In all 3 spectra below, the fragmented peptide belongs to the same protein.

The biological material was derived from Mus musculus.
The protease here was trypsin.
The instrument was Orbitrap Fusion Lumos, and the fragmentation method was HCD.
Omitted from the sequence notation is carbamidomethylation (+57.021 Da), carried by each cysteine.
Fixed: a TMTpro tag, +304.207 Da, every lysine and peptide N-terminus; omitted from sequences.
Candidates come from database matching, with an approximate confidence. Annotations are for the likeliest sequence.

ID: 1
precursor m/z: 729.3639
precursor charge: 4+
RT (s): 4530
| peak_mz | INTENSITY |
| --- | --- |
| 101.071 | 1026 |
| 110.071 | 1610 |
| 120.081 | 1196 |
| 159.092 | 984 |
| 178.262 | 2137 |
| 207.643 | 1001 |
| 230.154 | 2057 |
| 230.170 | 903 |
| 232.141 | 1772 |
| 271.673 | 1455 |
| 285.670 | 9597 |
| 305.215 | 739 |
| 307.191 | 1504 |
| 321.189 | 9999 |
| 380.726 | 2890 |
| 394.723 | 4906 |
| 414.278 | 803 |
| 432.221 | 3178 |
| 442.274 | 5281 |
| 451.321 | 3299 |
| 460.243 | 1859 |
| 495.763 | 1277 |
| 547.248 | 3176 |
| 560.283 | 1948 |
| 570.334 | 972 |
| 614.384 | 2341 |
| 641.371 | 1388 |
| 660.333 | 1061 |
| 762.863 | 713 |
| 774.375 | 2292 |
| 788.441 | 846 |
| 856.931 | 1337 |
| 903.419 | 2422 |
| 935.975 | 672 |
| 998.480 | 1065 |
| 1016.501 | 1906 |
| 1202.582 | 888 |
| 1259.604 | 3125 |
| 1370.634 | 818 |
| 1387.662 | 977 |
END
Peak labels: 232.14 = y2; 432.22 = y4; 547.25 = y5; 660.33 = y6; 774.38 = y7; 903.42 = y8; 1016.50 = y9; 1202.58 = y10; 1259.60 = y11; 1387.66 = y12; 762.86 = y13(2+); 998.48 = y18(2+); 442.27 = b1; 570.33 = b2; 285.67 = b2(2+); 641.37 = b3; 321.19 = b3(2+); 788.44 = b4; 394.72 = b4(2+); 460.24 = b5(2+); 495.76 = b6(2+); 560.28 = b7(2+); 856.93 = b13(2+); 414.28 = a1; 101.07 = imm Q; 110.07 = imm H; 120.08 = imm F; 159.09 = imm W; 305.22 = cleaved tag
Sequences that fit: {"HQAFMAELASHQGWLENIDAEGR": "99%"}

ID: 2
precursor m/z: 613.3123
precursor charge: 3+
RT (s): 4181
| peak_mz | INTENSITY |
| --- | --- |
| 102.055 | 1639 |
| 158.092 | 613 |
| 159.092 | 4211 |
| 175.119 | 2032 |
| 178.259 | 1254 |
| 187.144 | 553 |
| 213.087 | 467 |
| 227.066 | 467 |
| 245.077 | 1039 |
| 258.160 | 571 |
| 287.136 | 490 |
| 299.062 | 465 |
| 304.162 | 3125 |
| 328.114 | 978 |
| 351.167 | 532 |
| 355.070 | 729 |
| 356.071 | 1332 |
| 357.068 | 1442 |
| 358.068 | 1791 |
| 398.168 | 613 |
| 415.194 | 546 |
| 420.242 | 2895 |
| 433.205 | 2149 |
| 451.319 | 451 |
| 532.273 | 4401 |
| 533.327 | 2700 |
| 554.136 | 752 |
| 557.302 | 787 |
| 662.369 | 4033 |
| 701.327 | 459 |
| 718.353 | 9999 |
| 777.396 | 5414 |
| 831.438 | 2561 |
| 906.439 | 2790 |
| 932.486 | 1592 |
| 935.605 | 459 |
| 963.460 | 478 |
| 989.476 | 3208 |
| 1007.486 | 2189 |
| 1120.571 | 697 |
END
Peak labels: 175.12 = y1; 304.16 = y2; 433.21 = y3; 532.27 = y4; 718.35 = y5; 831.44 = y6; 932.49 = y7; 420.24 = b1; 533.33 = b2; 662.37 = b3; 777.40 = b4; 906.44 = b5; 1007.49 = b6; 1120.57 = b7; 158.09 = y1-NH3; 287.14 = y2-NH3; 415.19 = y3-H2O; 701.33 = y5-NH3; 351.17 = y5-NH3(2+); 989.48 = b6-H2O; 227.07 = int(ED-H2O); 245.08 = int(ED); 102.06 = imm E; 159.09 = imm W
Sequences that fit: {"DLEDETLWVEER": "99%"}

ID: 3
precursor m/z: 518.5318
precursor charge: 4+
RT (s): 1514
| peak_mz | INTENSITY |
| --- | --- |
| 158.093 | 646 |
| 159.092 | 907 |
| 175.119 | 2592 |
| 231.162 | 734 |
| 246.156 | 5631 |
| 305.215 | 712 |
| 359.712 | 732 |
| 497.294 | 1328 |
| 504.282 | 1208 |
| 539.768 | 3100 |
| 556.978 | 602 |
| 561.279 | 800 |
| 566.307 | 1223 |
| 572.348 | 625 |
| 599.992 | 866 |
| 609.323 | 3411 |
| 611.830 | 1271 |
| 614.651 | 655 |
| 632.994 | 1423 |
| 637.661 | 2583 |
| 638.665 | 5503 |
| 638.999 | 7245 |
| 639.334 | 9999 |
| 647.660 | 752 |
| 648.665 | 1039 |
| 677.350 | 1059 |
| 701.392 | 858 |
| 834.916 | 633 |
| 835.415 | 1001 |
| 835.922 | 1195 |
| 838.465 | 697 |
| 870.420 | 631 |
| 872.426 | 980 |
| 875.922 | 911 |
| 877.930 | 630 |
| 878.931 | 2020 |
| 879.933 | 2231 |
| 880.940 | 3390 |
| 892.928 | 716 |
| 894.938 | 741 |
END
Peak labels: 175.12 = y1; 246.16 = y2; 561.28 = y4; 497.29 = y5(2+); 611.83 = y7(2+); 677.35 = y8(2+); 231.16 = b1(2+); 359.71 = b3(2+); 539.77 = b6(2+); 504.28 = b7(3+); 566.31 = b8(3+); 609.32 = b9(3+); 158.09 = y1-NH3; 572.35 = b2-NH3; 701.39 = b3-NH3; 159.09 = imm W; 305.22 = cleaved tag
Sequences that fit: {"RQEMNDKWEAR": "99%"}

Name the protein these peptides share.
Spectrin beta chain, erythrocytic (Sptb, P15508).